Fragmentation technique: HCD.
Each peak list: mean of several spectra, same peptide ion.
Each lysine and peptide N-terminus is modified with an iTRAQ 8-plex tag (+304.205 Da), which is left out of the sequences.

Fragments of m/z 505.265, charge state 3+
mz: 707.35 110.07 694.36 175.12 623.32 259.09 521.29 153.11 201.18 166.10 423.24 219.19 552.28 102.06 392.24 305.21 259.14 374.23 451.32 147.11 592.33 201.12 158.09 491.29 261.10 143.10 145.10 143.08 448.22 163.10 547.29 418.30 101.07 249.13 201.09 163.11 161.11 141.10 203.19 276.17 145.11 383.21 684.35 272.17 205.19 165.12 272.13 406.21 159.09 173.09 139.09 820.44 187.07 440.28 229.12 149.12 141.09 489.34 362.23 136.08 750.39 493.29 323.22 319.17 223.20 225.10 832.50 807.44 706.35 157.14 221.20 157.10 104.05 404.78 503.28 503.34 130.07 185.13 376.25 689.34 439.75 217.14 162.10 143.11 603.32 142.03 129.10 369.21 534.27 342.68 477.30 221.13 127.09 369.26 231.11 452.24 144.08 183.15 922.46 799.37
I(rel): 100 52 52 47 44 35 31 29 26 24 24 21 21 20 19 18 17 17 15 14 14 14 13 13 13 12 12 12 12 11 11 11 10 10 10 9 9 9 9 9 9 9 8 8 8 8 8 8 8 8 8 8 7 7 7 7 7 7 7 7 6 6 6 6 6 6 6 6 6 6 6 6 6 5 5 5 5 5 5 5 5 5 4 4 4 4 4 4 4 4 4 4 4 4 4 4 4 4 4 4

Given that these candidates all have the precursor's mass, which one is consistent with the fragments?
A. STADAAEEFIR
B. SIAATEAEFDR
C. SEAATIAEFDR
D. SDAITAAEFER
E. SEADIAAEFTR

E
Number of matched b and y ions: 4 for A, 2 for B, 6 for C, 2 for D and 13 for E.

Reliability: 99%
Annotated peaks: 102.06 -> imm E, 158.09 -> y1-NH3, 175.12 -> y1, 259.14 -> y2-NH3, 272.13 -> internal-AAE, 276.17 -> y2, 305.21 -> tag ion, 392.24 -> b1, 406.21 -> y3-NH3, 423.24 -> y3, 493.29 -> a2, 503.28 -> b2-H2O, 521.29 -> b2, 534.27 -> y4-H2O, 552.28 -> y4, 592.33 -> b3, 623.32 -> y5, 689.34 -> b4-H2O, 694.36 -> y6, 707.35 -> b4, 807.44 -> y7, 820.44 -> b5, 922.46 -> y8